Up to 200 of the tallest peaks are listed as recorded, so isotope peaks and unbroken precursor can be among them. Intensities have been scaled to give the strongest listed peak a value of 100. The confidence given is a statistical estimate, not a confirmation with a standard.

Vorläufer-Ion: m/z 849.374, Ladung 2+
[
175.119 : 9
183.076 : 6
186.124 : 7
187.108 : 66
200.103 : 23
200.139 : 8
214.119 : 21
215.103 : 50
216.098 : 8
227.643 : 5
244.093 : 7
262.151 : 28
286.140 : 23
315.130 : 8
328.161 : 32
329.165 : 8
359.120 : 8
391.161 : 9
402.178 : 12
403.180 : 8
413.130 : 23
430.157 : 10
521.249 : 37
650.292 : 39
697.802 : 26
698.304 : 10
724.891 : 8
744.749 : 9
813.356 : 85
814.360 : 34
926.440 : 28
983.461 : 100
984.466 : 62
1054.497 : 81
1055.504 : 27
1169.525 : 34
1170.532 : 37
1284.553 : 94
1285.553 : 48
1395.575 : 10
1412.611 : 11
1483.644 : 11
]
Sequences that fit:
#1 DVAQDDAGLYEC[+57.0215]VSR (99%)
Modified residues: carbamidomethylation on C12
Elemental formula: C69H108N20O28S
Intensity explained: 87%
Backbone bonds with an ion: 12 of 14
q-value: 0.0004
Neutral mass: 1696.733 Da
Stretches of unproven order: D1-V2, C12-V13
Peaks accounted for:
y8: 983.46
y11: 1284.55
y6: 813.36
y9: 1054.50
a2: 187.11
y8 iso1: 984.47
b2: 215.10
y11 iso1: 1285.55
y5: 650.29
y10 iso1: 1170.53
y4: 521.25
y6 iso1: 814.36
y10: 1169.53
y2: 262.15
y7: 926.44
y9 iso1: 1055.50
y12-H2O 2+: 697.80
b3: 286.14
int(AQ): 200.10
y13: 1483.64
y12: 1412.61
y12-NH3: 1395.58
int(AQDD): 430.16
y12-H2O 2+ iso1: 698.30
y1: 175.12
int(QD-CO): 216.10
int(AQD): 315.13
int(QDD): 359.12
int(QD): 244.09

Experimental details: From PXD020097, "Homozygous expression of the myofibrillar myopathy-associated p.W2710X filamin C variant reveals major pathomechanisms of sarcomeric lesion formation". The sample analysed here came from Mus musculus. The sample: material: soleus muscle fiber sarcoplasm, laser-microdissected; extract: tryptic digest. Digestion protease: trypsin. Acquisition was done on Q Exactive.